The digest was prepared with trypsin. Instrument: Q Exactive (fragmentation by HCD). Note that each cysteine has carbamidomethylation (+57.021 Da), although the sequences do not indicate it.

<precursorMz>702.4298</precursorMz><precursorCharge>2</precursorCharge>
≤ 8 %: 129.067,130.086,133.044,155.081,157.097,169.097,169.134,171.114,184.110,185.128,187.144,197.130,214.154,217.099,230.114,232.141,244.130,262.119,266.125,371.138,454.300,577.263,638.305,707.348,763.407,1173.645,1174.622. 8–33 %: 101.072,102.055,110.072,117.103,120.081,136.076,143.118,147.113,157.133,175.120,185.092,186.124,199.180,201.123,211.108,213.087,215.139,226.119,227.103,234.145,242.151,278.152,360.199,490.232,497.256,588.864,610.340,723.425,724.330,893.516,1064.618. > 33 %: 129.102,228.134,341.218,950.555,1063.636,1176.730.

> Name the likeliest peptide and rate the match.
VQLIGGIILHQGR - very strong, 99%

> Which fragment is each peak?
m/z 175.12: y1+
m/z 232.14: y2+
m/z 360.20: y3+
m/z 497.26: y4+
m/z 610.34: y5+
m/z 723.43: y6+
m/z 950.56: y9+
m/z 1063.64: y10+
m/z 1176.73: y11+
m/z 588.86: y11++
m/z 228.13: b2+
m/z 341.22: b3+
m/z 454.30: b4+
m/z 211.11: b2-NH3+
m/z 143.12: int(IG-CO)
m/z 171.11: int(IG)
m/z 214.15: int(QL-CO)
m/z 242.15: int(QL)
m/z 266.13: int(HQ)
m/z 101.07: imm(Q)
m/z 110.07: imm(H)

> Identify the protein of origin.
Protein translocase subunit SecA (secA, B0MH00, Anaerostipes caccae), residues 84 to 96.

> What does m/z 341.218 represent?
m/z 341.218 represents b3+, namely the first 3 residues (VQL), charge 1+.